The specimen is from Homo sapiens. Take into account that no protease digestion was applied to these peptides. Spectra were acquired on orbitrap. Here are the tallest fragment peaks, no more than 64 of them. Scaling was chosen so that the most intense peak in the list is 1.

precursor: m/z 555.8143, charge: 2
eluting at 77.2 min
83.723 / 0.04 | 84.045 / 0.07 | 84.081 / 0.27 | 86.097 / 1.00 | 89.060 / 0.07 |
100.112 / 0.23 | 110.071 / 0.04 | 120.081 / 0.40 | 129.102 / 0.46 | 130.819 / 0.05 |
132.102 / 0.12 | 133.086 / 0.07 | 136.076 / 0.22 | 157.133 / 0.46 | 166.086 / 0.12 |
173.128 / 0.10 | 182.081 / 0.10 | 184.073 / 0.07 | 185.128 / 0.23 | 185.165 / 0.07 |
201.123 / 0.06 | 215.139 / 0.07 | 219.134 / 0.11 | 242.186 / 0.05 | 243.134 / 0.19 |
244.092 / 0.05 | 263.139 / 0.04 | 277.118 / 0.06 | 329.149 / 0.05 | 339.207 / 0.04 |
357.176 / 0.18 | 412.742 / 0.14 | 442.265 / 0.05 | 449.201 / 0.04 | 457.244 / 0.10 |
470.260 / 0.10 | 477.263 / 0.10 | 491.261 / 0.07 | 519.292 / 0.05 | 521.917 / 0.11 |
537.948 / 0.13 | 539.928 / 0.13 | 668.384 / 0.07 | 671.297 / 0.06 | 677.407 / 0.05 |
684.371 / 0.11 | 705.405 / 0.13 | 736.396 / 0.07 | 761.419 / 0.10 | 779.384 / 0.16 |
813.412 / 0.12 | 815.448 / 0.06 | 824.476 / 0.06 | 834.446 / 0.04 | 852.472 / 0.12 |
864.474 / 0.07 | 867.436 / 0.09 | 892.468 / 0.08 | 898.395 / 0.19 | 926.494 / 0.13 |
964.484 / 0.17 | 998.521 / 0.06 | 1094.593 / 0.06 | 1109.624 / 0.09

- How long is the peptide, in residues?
  Residue count: 9.

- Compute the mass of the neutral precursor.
  Neutral mass = 2 × (m/z − 1.00728) = 1109.614 Da.

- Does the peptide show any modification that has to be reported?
  No.

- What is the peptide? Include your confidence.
  AIIENLKYF - confident, 99%

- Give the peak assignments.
  84.045 (imm E-H2O); 84.081 (imm K-NH3); 86.097 (imm L/I); 120.081 (imm F); 136.076 (imm Y); 157.133 (a2); 166.086 (y1); 185.128 (b2); 329.149 (y2); 357.176 (int(IEN)); 457.244 (y3); 470.260 (int(IIEN)); 519.292 (int(NLKY)); 684.371 (y5); 813.412 (y6); 926.494 (y7)

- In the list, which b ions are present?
  b2.

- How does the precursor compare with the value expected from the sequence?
  Referenced to the computed m/z of 555.8133, the error is +1.8 ppm.

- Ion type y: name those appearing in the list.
  y1, y2, y3, y5, y6 and y7.